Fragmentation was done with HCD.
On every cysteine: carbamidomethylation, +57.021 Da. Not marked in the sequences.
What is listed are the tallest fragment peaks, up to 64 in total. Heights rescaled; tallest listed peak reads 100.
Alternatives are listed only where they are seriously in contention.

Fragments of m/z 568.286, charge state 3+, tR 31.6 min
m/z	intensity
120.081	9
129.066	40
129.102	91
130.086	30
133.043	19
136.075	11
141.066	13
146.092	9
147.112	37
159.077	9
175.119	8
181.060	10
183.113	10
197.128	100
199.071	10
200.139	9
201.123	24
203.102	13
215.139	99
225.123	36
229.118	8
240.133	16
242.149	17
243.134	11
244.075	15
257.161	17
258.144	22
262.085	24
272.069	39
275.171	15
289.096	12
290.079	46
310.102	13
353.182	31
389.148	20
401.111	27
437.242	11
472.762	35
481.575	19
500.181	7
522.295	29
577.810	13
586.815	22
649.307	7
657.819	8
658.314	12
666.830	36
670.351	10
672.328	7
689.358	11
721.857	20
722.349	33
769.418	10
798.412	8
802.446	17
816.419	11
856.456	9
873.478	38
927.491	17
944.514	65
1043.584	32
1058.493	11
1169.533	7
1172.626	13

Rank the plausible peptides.
ELQCEVAALREEQK, near certain

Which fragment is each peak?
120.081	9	unassigned
129.066	40	unassigned
129.102	91	y1-H2O
130.086	30	y1-NH3
133.043	19	immonium C(cam)
136.075	11	unassigned
141.066	13	unassigned
146.092	9	unassigned
147.112	37	y1
159.077	9	unassigned
175.119	8	unassigned
181.060	10	unassigned
183.113	10	unassigned
197.128	100	unassigned
199.071	10	unassigned
200.139	9	unassigned
201.123	24	int(EV-CO)
203.102	13	unassigned
215.139	99	a2
225.123	36	b2-H2O
229.118	8	int(EV)
240.133	16	unassigned
242.149	17	int(LQ)
243.134	11	b2
244.075	15	unassigned
257.161	17	y2-H2O
258.144	22	y2-NH3
262.085	24	int(CE-CO)
272.069	39	int(CE-H2O)
275.171	15	y2
289.096	12	int(QC)
290.079	46	int(CE)
310.102	13	unassigned
353.182	31	b3-H2O
389.148	20	int(CEV)
401.111	27	unassigned
437.242	11	y7++
472.762	35	y8++
481.575	19	unassigned
500.181	7	unassigned
522.295	29	y9++
577.810	13	y10-H2O++
586.815	22	y10++
649.307	7	unassigned
657.819	8	unassigned
658.314	12	y11-NH3++
666.830	36	y11++
670.351	10	unassigned
672.328	7	y5-NH3
689.358	11	y5
721.857	20	y12-H2O++
722.349	33	y12-NH3++
769.418	10	unassigned
798.412	8	unassigned
802.446	17	y6
816.419	11	unassigned
856.456	9	y7-NH3
873.478	38	y7
927.491	17	y8-NH3
944.514	65	y8
1043.584	32	y9
1058.493	11	unassigned
1169.533	7	unassigned
1172.626	13	y10